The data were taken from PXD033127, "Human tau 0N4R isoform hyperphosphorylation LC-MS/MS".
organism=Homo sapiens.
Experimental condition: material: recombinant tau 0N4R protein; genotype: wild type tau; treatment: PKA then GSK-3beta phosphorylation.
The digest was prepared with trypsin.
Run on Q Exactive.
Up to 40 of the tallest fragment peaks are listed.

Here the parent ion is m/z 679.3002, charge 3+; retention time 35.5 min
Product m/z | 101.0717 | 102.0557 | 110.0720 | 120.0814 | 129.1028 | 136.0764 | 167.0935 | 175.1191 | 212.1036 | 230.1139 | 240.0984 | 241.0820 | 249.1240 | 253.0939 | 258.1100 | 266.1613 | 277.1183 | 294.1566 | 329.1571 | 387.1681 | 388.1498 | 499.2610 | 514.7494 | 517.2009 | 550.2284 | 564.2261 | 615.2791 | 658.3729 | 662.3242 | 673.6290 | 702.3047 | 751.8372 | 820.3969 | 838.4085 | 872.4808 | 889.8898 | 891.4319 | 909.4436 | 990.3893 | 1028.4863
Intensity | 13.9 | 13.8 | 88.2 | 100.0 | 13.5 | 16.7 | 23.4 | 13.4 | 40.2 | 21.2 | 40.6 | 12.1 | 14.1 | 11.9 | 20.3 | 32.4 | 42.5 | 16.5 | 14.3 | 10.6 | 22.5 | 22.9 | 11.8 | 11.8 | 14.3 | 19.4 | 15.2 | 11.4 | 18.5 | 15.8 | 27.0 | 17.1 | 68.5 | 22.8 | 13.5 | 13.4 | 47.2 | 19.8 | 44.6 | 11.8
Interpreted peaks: nothing assigned
Proposed peptide: none found
Observed mass: 2034.879 Da